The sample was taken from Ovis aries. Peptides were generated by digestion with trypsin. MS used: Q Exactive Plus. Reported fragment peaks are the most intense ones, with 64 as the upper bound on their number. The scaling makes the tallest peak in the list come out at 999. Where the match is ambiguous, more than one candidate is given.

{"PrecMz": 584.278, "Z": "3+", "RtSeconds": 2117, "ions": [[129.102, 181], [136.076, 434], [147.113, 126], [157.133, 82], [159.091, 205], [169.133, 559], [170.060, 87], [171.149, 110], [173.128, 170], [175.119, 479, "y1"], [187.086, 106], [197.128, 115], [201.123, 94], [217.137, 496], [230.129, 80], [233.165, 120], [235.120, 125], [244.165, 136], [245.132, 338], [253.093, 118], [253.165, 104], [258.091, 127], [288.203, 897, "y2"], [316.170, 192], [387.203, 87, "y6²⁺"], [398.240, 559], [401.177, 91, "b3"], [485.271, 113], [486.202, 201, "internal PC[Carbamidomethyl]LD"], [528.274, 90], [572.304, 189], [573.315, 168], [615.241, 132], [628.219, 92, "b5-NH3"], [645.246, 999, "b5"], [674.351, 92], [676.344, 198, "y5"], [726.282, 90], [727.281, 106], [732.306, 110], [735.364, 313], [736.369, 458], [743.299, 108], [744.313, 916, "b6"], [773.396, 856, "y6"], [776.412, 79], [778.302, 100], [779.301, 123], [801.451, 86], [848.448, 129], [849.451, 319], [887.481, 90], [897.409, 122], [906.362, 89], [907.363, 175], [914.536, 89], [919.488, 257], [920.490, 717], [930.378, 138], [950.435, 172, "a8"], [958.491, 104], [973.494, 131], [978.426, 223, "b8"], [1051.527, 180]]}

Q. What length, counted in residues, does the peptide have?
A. Length: 14 residues.

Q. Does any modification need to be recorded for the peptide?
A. Yes, record carbamidomethylation on C10.

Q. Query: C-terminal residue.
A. R = arginine.

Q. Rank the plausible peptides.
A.
#1 REDEDVPHPC[Carbamidomethyl]LDLR, 99%

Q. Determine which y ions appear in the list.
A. y1, y2, y5 and y6.

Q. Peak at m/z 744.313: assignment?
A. m/z 744.313 = b6; the first 6 residues (REDEDV), charge 1+.

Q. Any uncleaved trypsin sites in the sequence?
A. Cleavage did not occur after R1; the total is 1.

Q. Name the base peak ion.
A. The peak at m/z 645.246 belongs to b5, i.e. the first 5 residues (REDED), charge 1+.